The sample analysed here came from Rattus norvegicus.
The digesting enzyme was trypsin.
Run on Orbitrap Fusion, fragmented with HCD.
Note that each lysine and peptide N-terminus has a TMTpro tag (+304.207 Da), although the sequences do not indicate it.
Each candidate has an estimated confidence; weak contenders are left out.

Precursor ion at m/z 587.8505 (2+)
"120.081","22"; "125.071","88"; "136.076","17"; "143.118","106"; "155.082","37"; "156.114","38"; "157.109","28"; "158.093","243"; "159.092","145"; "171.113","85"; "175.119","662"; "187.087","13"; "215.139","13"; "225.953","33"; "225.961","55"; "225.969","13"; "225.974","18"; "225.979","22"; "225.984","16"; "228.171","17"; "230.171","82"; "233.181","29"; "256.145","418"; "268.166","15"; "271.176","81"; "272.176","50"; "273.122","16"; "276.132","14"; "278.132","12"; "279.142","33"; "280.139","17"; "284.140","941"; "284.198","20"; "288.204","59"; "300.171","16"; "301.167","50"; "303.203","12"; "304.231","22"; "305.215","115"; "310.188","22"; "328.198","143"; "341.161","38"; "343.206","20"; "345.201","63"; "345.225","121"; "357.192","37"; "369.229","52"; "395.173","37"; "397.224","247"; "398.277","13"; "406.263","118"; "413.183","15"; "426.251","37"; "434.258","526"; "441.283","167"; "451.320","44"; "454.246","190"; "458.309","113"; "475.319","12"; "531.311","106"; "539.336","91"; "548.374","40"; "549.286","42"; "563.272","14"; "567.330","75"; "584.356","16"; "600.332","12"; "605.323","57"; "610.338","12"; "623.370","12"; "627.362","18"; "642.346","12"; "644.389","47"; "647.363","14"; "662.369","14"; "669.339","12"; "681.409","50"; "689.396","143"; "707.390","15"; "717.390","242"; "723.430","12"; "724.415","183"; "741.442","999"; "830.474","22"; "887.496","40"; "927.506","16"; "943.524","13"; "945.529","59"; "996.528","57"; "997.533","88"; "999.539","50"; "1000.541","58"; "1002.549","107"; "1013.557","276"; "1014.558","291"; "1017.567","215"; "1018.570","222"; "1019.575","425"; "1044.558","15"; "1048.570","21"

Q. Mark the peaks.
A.
175.119 → y1 +R
288.204 → y2 +L
345.225 → y3 +G
458.309 → y4 +I
644.389 → y5 +W
741.442 → y6 +P
434.258 → b1 +E
531.311 → b2 +P
717.390 → b3 +W
830.474 → b4 +I
887.496 → b5 +G
157.109 → y1-H2O
158.093 → y1-NH3
271.176 → y2-NH3
328.198 → y3-NH3
441.283 → y4-NH3
627.362 → y5-NH3
724.415 → y6-NH3
406.263 → a1
689.396 → a3
143.118 → internal-IG-CO
171.113 → internal-IG
256.145 → internal-PW-CO
272.176 → internal-WI-CO
284.140 → internal-PW
284.198 → internal-IGL
300.171 → internal-WI
357.192 → internal-WIG
397.224 → internal-PWI
454.246 → internal-PWIG
567.330 → internal-PWIGL
159.092 → imm(W)
305.215 → whole tag

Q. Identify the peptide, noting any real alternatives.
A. EPWIGLR (98%)

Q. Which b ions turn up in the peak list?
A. b1, b2, b3, b4 and b5.

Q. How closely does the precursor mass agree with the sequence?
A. The theoretical value, m/z 587.8488, yields a relative error of +2.9 ppm.

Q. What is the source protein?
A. C-type lectin domain family 2 member L (Clec2l, Q0ZCA7), residues 151 to 157.

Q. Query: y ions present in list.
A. y1, y2, y3, y4, y5 and y6.